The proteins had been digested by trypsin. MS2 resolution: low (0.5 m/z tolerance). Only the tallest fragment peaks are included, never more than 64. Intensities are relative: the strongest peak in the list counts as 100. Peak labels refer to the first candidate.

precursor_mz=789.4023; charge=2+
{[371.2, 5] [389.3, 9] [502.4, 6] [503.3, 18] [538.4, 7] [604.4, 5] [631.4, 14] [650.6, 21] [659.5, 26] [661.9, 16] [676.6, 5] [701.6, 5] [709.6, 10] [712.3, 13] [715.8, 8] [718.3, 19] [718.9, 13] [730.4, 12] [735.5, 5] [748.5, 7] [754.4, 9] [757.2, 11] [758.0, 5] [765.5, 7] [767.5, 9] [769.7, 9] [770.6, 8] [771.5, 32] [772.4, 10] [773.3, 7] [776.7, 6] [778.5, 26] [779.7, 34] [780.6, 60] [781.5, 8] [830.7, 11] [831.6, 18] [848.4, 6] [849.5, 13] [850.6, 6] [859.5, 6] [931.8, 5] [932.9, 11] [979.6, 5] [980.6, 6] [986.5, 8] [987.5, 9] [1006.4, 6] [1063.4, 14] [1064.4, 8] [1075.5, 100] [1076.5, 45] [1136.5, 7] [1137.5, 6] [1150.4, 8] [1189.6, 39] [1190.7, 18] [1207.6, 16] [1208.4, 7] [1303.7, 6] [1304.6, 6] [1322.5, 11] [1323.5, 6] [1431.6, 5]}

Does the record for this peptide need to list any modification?
No, there is none to report.

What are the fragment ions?
502.4,y5
631.4,y6
778.5,y7
849.5,y8
1075.5,y10
538.4,y10^2
1189.6,y11
659.5,y12^2
389.3,b3
503.3,b4
1303.7,b11
1431.6,b13
831.6,y8-H2O
650.6,y12-H2O^2
371.2,b3-H2O
712.3,b6-NH3
780.6,precursor-H2O^2
850.6,y8+i
1190.7,y11+i
1304.6,b11+i

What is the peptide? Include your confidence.
FLQNPEAFEQVGAK (secure, 99%)

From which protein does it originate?
AAA+ ATPase domain-containing protein (A0A8W8NX98), residues 301 to 314; it is shared, with other genes numbering 2.

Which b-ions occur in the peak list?
b3, b4, b11 and b13.

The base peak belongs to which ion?
What appears at m/z 1075.5 is y10, namely the last 10 residues (PEAFEQVGAK), charge 1+.

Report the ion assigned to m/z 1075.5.
The ion at m/z 1075.5 is y10, corresponding to the last 10 residues (PEAFEQVGAK), charge 1+.